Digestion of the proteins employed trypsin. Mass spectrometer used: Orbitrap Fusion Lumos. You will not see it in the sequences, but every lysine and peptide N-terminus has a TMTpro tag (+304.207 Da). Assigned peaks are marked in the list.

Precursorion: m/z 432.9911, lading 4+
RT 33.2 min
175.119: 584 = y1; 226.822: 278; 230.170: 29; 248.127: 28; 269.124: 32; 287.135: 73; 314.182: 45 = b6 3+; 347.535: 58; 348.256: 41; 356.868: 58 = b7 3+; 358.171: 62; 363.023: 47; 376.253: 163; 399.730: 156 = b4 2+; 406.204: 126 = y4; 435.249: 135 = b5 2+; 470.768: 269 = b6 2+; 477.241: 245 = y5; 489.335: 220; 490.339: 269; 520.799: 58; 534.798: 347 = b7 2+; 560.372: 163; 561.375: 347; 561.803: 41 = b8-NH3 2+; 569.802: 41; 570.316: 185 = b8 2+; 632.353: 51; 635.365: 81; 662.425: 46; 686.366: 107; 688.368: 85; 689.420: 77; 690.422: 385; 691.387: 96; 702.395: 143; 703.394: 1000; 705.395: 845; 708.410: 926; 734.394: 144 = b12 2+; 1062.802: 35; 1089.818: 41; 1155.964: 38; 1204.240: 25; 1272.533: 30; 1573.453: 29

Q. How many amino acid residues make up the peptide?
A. 14 residues.

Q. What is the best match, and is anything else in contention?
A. RAEHAAQALASGSR (secure, 98%)

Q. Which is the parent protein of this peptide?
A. Flagellin (B9G79_15400, A0A1Z3NBK6), residues 24 to 37; it is shared, with other genes numbering 1.

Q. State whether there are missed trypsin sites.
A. 1, after R1.

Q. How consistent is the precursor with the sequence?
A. The calculated value is m/z 432.9911, and the resulting error is +0.1 ppm.